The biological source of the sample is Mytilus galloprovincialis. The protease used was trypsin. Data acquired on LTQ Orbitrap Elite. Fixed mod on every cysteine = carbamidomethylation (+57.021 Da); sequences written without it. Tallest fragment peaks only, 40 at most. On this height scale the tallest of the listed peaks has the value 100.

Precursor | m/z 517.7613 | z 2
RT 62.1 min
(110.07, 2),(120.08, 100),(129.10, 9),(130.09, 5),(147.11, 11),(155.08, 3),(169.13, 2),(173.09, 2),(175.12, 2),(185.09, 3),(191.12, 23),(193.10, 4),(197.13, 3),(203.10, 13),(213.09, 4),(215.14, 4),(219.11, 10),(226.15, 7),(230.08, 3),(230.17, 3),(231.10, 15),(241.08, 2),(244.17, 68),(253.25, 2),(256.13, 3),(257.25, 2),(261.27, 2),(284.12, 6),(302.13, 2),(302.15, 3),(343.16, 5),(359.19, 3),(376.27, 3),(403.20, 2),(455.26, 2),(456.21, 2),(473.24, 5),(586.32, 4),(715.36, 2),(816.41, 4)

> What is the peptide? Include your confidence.
FATEINDPK (0.99)

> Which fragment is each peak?
imm. F (120.08), y2 (244.17), a2 (191.12), int. TE (231.10), int. TE-CO (203.10), y1 (147.11), b2 (219.11), y1-H2O (129.10), y2-H2O (226.15), int. ATE-H2O (284.12), y1-NH3 (130.09), y4 (473.24), int. IND (343.16), y7 (816.41), int. DP (213.09), y5 (586.32), int. AT-H2O (155.08), int. ND (230.08), y3 (359.19), int. DP-CO (185.09), b3-H2O (302.15), y4-NH3 (456.21), y6 (715.36), int. ATE (302.13), int. AT (173.09)

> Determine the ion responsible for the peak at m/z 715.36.
You are looking at y6 at m/z 715.36, which corresponds to the last 6 residues (EINDPK), charge 1+.